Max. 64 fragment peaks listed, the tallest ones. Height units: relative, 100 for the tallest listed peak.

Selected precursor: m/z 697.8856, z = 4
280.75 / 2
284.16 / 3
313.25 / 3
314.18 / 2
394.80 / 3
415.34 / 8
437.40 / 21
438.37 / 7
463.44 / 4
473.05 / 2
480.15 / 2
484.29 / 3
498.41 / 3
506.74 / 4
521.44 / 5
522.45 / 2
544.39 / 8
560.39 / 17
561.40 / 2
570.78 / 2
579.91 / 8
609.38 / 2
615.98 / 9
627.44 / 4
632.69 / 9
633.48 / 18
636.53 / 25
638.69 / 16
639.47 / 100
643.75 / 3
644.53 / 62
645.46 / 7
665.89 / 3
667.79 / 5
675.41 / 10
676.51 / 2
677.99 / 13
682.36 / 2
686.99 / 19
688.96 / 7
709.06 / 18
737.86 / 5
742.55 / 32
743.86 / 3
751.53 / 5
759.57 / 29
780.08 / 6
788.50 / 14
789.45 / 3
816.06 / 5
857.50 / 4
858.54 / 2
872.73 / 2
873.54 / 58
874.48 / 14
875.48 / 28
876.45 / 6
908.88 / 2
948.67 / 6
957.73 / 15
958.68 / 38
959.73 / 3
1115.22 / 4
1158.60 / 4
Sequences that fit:
* (tmt)-ESTQLSPADLTEGK(tmt)PTDPSK(tmt) [firm]
Mass error: +0.8 ppm | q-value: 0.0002 | Protein match: RNA cytosine C(5)-methyltransferase NSUN2 (NSUN2, Q08J23) | Organism: Homo sapiens | Observed mass: 2787.513 Da | Order taken from the database: E1-L5, P7-D9, P15-D17, S19-K20
Interpreted peaks:
280.75 / 2 [y3++]
284.16 / 3 [?]
313.25 / 3 [?]
314.18 / 2 [?]
394.80 / 3 [?]
415.34 / 8 [?]
437.40 / 21 [y6++]
438.37 / 7 [?]
463.44 / 4 [y2]
473.05 / 2 [?]
480.15 / 2 [?]
484.29 / 3 [?]
498.41 / 3 [?]
506.74 / 4 [?]
521.44 / 5 [?]
522.45 / 2 [?]
544.39 / 8 [y11+++]
560.39 / 17 [y3]
561.40 / 2 [y3 iso1]
570.78 / 2 [?]
579.91 / 8 [b9++]
609.38 / 2 [?]
615.98 / 9 [y7++]
627.44 / 4 [?]
632.69 / 9 [?]
633.48 / 18 [?]
636.53 / 25 [b10++]
638.69 / 16 [y14+++]
639.47 / 100 [?]
643.75 / 3 [?]
644.53 / 62 [y8++]
645.46 / 7 [?]
665.89 / 3 [?]
667.79 / 5 [?]
675.41 / 10 [y4 or b4]
676.51 / 2 [?]
677.99 / 13 [b11-H2O++]
682.36 / 2 [?]
686.99 / 19 [b11++]
688.96 / 7 [?]
709.06 / 18 [y9++]
737.86 / 5 [?]
742.55 / 32 [b12-H2O++]
743.86 / 3 [?]
751.53 / 5 [?]
759.57 / 29 [y10++]
780.08 / 6 [b13++]
788.50 / 14 [b5]
789.45 / 3 [b5 iso1]
816.06 / 5 [y11++]
857.50 / 4 [b6-H2O]
858.54 / 2 [?]
872.73 / 2 [?]
873.54 / 58 [y6]
874.48 / 14 [y6 iso1]
875.48 / 28 [b6]
876.45 / 6 [b6 iso1]
908.88 / 2 [?]
948.67 / 6 [?]
957.73 / 15 [y14++]
958.68 / 38 [b14++]
959.73 / 3 [?]
1115.22 / 4 [b17++]
1158.60 / 4 [b9]

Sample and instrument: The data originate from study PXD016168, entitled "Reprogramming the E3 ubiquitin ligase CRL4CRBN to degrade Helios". Sample from Homo sapiens. The sample: run type: fraction series; strain: Jurkat; material: cells; health: T-cell acute lymphoblastic leukemia cell line; time: 4 hours; tmt channels: vehicle (DMSO) x3, ALV1 1 µM, ALV2 1 µM; fraction: 9. The peptides result from digestion with trypsin. Fragmentation by CID; spectra measured on Orbitrap Fusion Lumos. The fragment scans are low resolution (about ±0.5 m/z).